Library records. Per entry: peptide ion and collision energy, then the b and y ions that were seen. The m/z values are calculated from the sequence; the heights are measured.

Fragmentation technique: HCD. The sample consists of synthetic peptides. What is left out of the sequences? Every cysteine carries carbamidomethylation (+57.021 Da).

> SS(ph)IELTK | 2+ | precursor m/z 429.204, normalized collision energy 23
147.113	43	y(1)
248.160	35	y(2)
255.038	28	b(2)
302.189	5	y(5)^2
361.245	41	y(3)
368.122	2	b(3)
490.287	100	y(4)
497.164	7	b(4)
603.371	62	y(5)
610.248	1	b(5)
770.370	14	y(6)

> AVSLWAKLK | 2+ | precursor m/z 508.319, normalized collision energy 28
147.113	10	y(1)
171.113	38	b(2)
258.145	17	b(3)
260.197	5	y(2)
323.208	5	y(5)^2
371.229	2	b(4)
379.750	3	y(6)^2
388.292	6	y(3)
423.266	39	y(7)^2
459.329	19	y(4)
472.800	11	y(8)^2
557.308	2	b(5)
628.345	2	b(6)
645.408	49	y(5)
758.492	17	y(6)
845.524	100	y(7)
869.524	4	b(8)
944.593	1	y(8)

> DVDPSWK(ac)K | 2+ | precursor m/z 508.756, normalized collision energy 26
147.113	4	y(1)
215.103	46	b(2)
295.668	1	y(4)^2
317.218	7	y(2)
330.130	22	b(3)
344.195	30	y(5)^2
401.708	17	y(6)^2
503.298	7	y(3)
590.330	11	y(4)
687.382	100	y(5)
802.409	65	y(6)
870.399	1	b(7)

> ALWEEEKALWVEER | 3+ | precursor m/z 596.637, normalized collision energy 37
175.119	40	y(1)
185.128	21	b(2)
217.106	2	y(3)^2
266.640	1	y(4)^2
304.162	60	y(2)
371.208	9	b(3)
433.204	40	y(3)
500.250	5	b(4)
515.788	9	y(8)^2
532.273	75	y(4)
580.309	4	y(9)^2
629.293	2	b(5)
644.830	3	y(10)^2
709.352	10	y(11)^2
718.352	100	y(5)
758.336	3	b(6)
802.391	6	y(12)^2
831.436	61	y(6)
886.430	5	b(7)
902.473	78	y(7)
957.468	7	b(8)
1030.568	20	y(8)
1070.552	3	b(9)
1159.611	14	y(9)
1288.653	10	y(10)
1417.696	4	y(11)

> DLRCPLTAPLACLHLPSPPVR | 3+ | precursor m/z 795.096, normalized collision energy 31
175.119	10	y(1)
451.764	4	y(8)^2
464.239	4	b(8)^2
468.293	4	y(4)
512.766	4	b(9)^2
569.308	6	b(10)^2
604.826	4	b(11)^2
652.378	100	y(6)
684.842	4	b(12)^2
728.908	6	y(13)^2
755.387	2	b(6)
765.462	19	y(7)
809.913	35	b(14)^2
856.435	4	b(7)
866.455	21	b(15)^2
902.521	21	y(8)
927.472	17	b(8)
958.498	4	b(17)^2
1015.605	4	y(9)
1137.609	4	b(10)
1175.635	4	y(10)
1208.646	8	b(11)
1246.672	4	y(11)
1368.676	4	b(12)
1481.760	12	b(13)

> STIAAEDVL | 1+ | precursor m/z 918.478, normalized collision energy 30
189.087	25	b(2)
302.171	62	b(3)
373.208	100	b(4)
444.245	40	b(5)
573.288	13	b(6)
688.315	57	b(7)

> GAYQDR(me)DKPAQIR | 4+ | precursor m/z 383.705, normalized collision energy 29
129.066	26	b(2)
175.119	12	y(1)
288.203	10	y(2)
292.129	7	b(3)
292.679	75	y(5)^2
333.202	7	y(8)^3
356.727	5	y(6)^2
371.544	11	y(9)^3
414.230	48	y(10)^3
416.262	28	y(3)
468.585	87	y(11)^3
487.299	48	y(4)
499.299	14	y(8)^2
556.812	41	y(9)^2
584.352	100	y(5)
620.841	53	y(10)^2
702.373	2	y(11)^2
712.446	3	y(6)

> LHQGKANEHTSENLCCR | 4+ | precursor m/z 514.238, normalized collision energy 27
175.119	5	y(1)
248.094	7	y(3)^2
251.150	28	b(2)
304.636	12	y(4)^2
335.150	27	y(2)
361.657	5	y(5)^2
372.856	6	b(10)^3
379.209	6	b(3)
401.867	8	b(11)^3
444.881	12	b(12)^3
482.896	44	b(13)^3
495.180	100	y(3)
508.257	12	b(9)^2
520.218	3	y(8)^2
520.590	5	b(14)^3
558.781	8	b(10)^2
559.247	3	y(14)^3
601.934	14	y(15)^3
602.297	2	b(11)^2
608.264	24	y(4)
647.620	12	y(16)^3
666.818	19	b(12)^2
722.307	17	y(5)
723.840	82	b(13)^2
745.809	2	y(12)^2
780.382	11	b(14)^2
851.350	6	y(6)
938.382	3	y(7)

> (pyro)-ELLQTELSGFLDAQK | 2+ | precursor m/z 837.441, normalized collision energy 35
147.113	53	y(1)
275.171	43	y(2)
338.207	56	b(3)
346.208	85	y(3)
461.235	70	y(4)
466.266	63	b(4)
567.314	49	b(5)
574.320	46	y(5)
721.388	26	y(6)
778.409	71	y(7)
865.441	100	y(8)
978.525	74	y(9)
1107.568	42	y(10)
1208.616	89	y(11)

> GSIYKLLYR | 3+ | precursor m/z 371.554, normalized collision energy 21
145.061	16	b(2)
175.119	3	y(1)
258.145	2	b(3)
282.679	2	y(4)^2
338.182	22	y(2)
346.726	19	y(5)^2
421.208	1	b(4)
428.258	100	y(6)^2
451.266	23	y(3)
484.800	71	y(7)^2
528.316	5	y(8)^2
564.350	43	y(4)
662.387	5	b(6)
692.445	19	y(5)
855.509	5	y(6)

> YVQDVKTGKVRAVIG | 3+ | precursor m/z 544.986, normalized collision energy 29
189.123	3	y(2)
263.139	17	b(2)
391.198	2	b(3)
450.785	2	y(9)^2
506.225	2	b(4)
514.832	5	y(10)^2
515.330	3	y(5)
564.367	13	y(11)^2
614.398	4	y(6)
621.880	22	y(12)^2
685.909	100	y(13)^2
722.917	6	b(13)^2
735.444	24	y(14)^2
742.493	1	y(7)
779.459	1	b(14)^2
799.515	4	y(8)
900.562	6	y(9)
1028.657	2	y(10)

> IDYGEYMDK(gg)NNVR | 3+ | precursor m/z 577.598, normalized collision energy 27
175.119	16	y(1)
229.118	47	b(2)
274.187	10	y(2)
372.709	5	y(5)^2
388.230	12	y(3)
430.223	6	y(6)^2
495.743	12	y(7)^2
502.273	30	y(4)
577.275	85	y(8)^2
641.796	12	y(9)^2
670.307	45	y(10)^2
744.411	25	y(5)
751.838	100	y(11)^2
809.352	74	y(12)^2
859.438	49	y(6)
990.479	46	y(7)
1153.542	31	y(8)
1282.584	4	y(9)
1339.606	6	y(10)

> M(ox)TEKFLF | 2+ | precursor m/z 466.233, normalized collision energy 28
166.086	100	y(1)
249.090	14	b(2)
279.170	13	y(2)
327.152	3	b(5)^2
378.133	7	b(3)
426.239	2	y(3)
506.228	9	b(4)
554.334	11	y(4)
653.296	44	b(5)
683.376	28	y(5)
766.380	27	b(6)
784.424	6	y(6)